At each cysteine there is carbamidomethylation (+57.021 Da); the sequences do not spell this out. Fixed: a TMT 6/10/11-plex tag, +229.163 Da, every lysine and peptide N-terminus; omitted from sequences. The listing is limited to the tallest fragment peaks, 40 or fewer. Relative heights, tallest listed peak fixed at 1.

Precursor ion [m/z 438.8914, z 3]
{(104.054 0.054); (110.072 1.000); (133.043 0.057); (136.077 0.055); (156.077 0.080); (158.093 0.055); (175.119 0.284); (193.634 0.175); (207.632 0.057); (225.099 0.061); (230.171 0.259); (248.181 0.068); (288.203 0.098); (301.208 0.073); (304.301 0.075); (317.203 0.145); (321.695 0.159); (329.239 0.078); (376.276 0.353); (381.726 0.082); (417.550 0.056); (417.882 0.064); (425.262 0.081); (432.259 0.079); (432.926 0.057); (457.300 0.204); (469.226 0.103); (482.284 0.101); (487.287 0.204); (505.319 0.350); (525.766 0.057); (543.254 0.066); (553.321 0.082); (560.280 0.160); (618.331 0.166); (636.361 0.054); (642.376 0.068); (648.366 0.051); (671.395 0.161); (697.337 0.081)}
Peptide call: AWMHQQER (prob. 0.98)
Formula: C54[13C]4H88N17[15N]O15S; Share of listed intensity explained: 44%; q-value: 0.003; Observed mass: 1313.652 Da
Fragment annotation:
- y1, 175.119
- y4, 560.280
- y5, 697.337
- b1, 301.208
- b2, 487.287
- b3, 618.331
- y1-NH3, 158.093
- y4-NH3, 543.254
- imm M, 104.054
- imm H, 110.072
- tag ion, 230.171

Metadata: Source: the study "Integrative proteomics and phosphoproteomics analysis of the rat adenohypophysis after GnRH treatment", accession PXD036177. organism=Rattus norvegicus. Conditions of this sample: material: adenohypophysis; multiplexed conditions: negative control and GnRH (gonadorelin) treated. Digestion of the proteins employed trypsin. Fragmentation by HCD; spectra measured on Q Exactive HF.